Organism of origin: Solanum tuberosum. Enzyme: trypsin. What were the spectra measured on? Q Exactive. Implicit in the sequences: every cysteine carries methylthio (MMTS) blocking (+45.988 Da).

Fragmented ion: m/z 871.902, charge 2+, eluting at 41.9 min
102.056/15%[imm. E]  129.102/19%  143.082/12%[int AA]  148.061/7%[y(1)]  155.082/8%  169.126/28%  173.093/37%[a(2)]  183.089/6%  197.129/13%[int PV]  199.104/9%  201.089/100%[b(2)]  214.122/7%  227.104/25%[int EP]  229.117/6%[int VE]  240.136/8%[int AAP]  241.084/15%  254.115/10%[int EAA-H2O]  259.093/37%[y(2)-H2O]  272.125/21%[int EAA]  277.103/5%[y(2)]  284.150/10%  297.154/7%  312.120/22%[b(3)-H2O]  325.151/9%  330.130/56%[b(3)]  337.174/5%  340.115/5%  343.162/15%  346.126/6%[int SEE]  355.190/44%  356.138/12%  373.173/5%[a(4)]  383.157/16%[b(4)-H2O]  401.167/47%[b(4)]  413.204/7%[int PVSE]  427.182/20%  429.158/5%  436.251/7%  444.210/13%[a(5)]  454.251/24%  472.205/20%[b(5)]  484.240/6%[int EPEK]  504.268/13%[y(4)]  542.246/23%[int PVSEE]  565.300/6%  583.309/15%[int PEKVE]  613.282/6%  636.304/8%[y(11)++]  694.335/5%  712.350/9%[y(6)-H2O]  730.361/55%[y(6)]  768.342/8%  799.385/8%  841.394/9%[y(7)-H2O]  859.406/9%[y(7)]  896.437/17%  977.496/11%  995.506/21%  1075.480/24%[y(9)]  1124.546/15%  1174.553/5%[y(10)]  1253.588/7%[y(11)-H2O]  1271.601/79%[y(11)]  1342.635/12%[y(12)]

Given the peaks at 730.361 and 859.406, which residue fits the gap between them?
With a residue mass of 129.043, glutamate (E) matches the gap of 129.045.

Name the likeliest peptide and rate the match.
AEEAAPVSEEPEKVEE (confidence 99%)

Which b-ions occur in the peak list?
b2, b3, b4 and b5.